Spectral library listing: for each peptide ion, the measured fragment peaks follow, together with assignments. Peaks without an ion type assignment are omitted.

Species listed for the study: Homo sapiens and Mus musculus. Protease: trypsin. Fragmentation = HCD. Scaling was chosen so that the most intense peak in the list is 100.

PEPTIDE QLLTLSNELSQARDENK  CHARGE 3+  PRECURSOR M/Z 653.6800
129.10	87	y1-H2O+
130.09	44	y1-NH3+
147.11	100	y1+
214.15	57	a2+
224.14	21	b2-H2O+
242.15	23	b2+
261.16	23	y2+
439.26	16	b4-NH3+
647.67	79	prec-H2O+++
695.83	100	y12++
752.37	67	y13++
794.39	16	y14-NH3++
802.90	88	y14++
859.44	74	y15++
860.43	17	y7+
881.47	17	b8-H2O+
930.43	15	y8-NH3+
947.45	47	y8+
1060.54	20	y9+
Confidence: strong

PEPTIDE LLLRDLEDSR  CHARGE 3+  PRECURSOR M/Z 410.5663
175.12	18	y1+
199.18	34	a2+
227.18	9	b2+
245.13	6	y2-NH3+
262.15	100	y2+
377.18	9	y3+
493.26	6	y8-H2O++
502.26	92	y8++
506.22	7	y4+
558.80	76	y9++
611.38	8	b5+
734.34	6	y6+
873.41	7	y7-NH3+
Confidence: very strong

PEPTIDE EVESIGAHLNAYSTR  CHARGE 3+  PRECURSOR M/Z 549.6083
110.07	28	imm H
136.08	5	imm Y
171.08	8	internal-ST-H2O
175.12	10	y1+
189.09	7	internal-ST
199.07	17	internal-ES-H2O
201.12	100	a2+
209.10	4	internal-AH
211.11	33	b2-H2O+
217.08	9	internal-ES
223.16	4	internal-HL-CO
229.12	18	b2+
251.15	5	internal-HL
258.14	5	internal-SIG
266.12	21	internal-GAH
276.17	3	y2+
340.15	15	b3-H2O+
363.20	12	y3+
379.21	10	internal-IGAH
427.18	9	b4-H2O+
472.73	7	y8-NH3++
481.24	52	y8++
516.76	12	y9++
526.26	16	y4+
536.27	6	y10-H2O++
536.76	10	y10-NH3++
545.27	89	y10++
597.29	16	y5+
601.82	36	y11++
636.33	5	y12-H2O++
645.33	50	y12++
700.85	44	y13-H2O++
709.85	57	y13++
711.34	59	y6+
824.42	63	y7+
961.49	31	y8+
1089.54	23	y10+
Confidence: very strong

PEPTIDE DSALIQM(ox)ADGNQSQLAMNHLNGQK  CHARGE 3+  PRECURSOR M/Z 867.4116
110.07	60	imm H
129.10	66	y1-H2O+
130.09	22	y1-NH3+
147.11	39	y1+
185.06	27	b2-H2O+
203.07	14	b2+
242.15	14	internal-IQ
256.09	100	b3-H2O+
274.10	94	b3+
332.20	19	y3+
369.18	14	b4-H2O+
387.19	78	b4+
446.24	20	y4+
559.33	18	y5+
810.43	19	y7+
828.39	13	b8-H2O+
861.74	18	prec-NH3+++
913.42	29	y17++
941.45	21	y8+
978.45	15	y18-NH3++
986.95	26	y18++
995.46	15	y9-NH3+
1012.49	30	y9+
1042.47	42	y19-NH3++
1107.51	17	y20++
1125.58	17	y10+
Confidence: strong
Close rivals: DSALIQMADGNQSQLAM(ox)NHLNGQK | very weak

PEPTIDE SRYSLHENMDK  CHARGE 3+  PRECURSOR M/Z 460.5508
110.07	67	imm H
112.09	10	imm R-NH3
129.10	100	y1-H2O+
129.11	7	imm R
130.09	39	y1-NH3+
136.08	9	imm Y
147.11	28	y1+
262.14	10	y2+
372.69	17	b6++
387.17	13	y6++
437.22	15	b7++
454.88	7	prec-NH3+++
494.23	64	b4+
507.22	12	y4+
559.76	7	b9++
579.33	22	a5+
607.32	45	b5+
608.77	6	b10-NH3++
617.27	15	b10++
618.26	5	y5-H2O+
636.27	16	y5+
744.37	13	b6+
Confidence: very strong

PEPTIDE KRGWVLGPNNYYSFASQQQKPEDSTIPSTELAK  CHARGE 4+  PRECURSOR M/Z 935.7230
129.10	26	y1-H2O+
136.08	10	imm Y
147.11	7	y1+
218.15	8	y2+
373.21	15	y7++
415.18	10	internal-PSTE
553.30	11	b10-NH3++
561.81	23	b10++
627.38	9	b5+
634.83	8	b11-NH3++
643.34	34	b11++
724.87	37	b12++
740.45	22	b6+
745.41	100	y7+
758.40	11	y14++
759.39	11	b13-H2O++
759.87	9	b13-NH3++
768.39	20	b13++
797.47	21	b7+
841.92	12	b14++
858.50	8	y8+
877.44	22	b15++
931.47	8	prec-NH3++++
931.72	13	prec-NH3++++ 13C
931.96	17	prec-NH3++++ 13C2
950.49	9	y17++
994.00	21	y18++
1029.53	27	y19++
1046.57	12	y10+
1103.05	27	y20++
1104.54	14	b19-NH3++
1113.06	14	b19++
1137.57	7	y21-H2O++
1138.07	13	y21-NH3++
1146.57	65	y21++
1161.60	8	y11+
1177.10	8	b20++
1219.58	10	y22-NH3++
1228.10	49	y22++
1285.66	8	b11+
1290.64	8	y12+
1387.69	51	y13+
1433.20	8	b25-NH3++
1498.23	10	b26++
1515.78	11	y14+
Confidence: very strong